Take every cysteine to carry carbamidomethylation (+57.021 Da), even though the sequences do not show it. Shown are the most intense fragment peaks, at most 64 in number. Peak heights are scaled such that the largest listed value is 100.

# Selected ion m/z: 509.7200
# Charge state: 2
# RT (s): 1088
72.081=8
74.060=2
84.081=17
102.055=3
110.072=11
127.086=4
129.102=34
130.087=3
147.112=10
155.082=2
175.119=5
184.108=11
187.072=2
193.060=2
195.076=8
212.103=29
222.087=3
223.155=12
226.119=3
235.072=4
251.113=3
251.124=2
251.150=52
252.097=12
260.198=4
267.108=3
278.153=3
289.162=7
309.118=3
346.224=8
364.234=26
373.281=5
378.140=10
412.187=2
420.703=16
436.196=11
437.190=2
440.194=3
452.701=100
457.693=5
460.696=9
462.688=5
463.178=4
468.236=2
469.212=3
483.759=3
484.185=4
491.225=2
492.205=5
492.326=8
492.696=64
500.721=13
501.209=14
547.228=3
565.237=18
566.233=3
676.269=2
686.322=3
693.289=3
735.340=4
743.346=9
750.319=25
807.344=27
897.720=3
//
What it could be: {"NPGGQEM[Oxidation]NR": "90%"}
Error: -4.3 ppm; Explained intensity: 48%; Protein: Sickle tail protein homolog (KIAA1217, Q5T5P2); Residues whose order the peaks leave open: G4-Q5
Assignments:
immonium E: 102.055
int. PG-CO: 127.086
int. PG: 155.082
y1: 175.119
a2: 184.108
b2-NH3: 195.076
b2: 212.103
b3-H2O: 251.113
b3-NH3: 252.097
y2: 289.162
b4-NH3: 309.118
y8-CH4SO^2+: 420.703
y3: 436.196
y8^2+: 452.701
prec-H2O^2+: 500.721
prec-NH3^2+: 501.209
y4-H2O: 547.228
y4: 565.237
y5-NH3: 676.269
y6-CH4SO: 686.322
y7-CH4SO: 743.346
y6: 750.319
y7: 807.344

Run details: Biological source: Homo sapiens. Recorded for this sample: material: glioblastoma cell line cells. Which fragmentation method? HCD.